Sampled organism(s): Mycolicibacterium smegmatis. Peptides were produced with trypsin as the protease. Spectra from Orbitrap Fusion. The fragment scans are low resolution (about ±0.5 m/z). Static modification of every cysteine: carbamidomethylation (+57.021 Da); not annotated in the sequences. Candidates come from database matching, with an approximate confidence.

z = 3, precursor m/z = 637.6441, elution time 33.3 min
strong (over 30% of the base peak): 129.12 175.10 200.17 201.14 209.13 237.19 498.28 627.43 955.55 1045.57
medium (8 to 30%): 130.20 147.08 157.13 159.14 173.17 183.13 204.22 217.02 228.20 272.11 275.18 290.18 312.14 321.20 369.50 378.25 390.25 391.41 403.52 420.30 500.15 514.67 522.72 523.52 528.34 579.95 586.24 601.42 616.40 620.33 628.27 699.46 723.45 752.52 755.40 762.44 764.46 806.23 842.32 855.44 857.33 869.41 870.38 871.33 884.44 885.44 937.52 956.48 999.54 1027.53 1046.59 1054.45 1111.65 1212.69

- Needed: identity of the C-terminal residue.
  Arginine, R.

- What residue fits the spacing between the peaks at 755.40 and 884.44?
  Observed difference: 129.04. Matching residue: glutamate (E). Residue mass: 129.04.

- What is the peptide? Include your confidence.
  HVM[Oxidation]SDITGVAEKEWHR
ID confidence: 99%
Other candidates: none close

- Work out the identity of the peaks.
  159.14 is Imm-W; 175.10 is y1; 209.13 is a2; 237.19 is b2; 312.14 is y2; 378.25 is y5++; 420.30 is b8-H2O++; 498.28 is y3; 586.24 is b5; 627.43 is y4; 628.27 is y4 isotope; 699.46 is b6; 755.40 is y5; 764.46 is y13++; 884.44 is y6; 937.52 is y7-H2O; 955.55 is y7; 1027.53 is b10; 1054.45 is y8; 1111.65 is y9; 1212.69 is y10

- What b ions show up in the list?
  b2, b5, b6 and b10.

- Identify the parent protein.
  Betaine-aldehyde dehydrogenase (MSMEI_1625, I7FYK1), residues 474 to 489 (not unique: other genes encoding it, 1).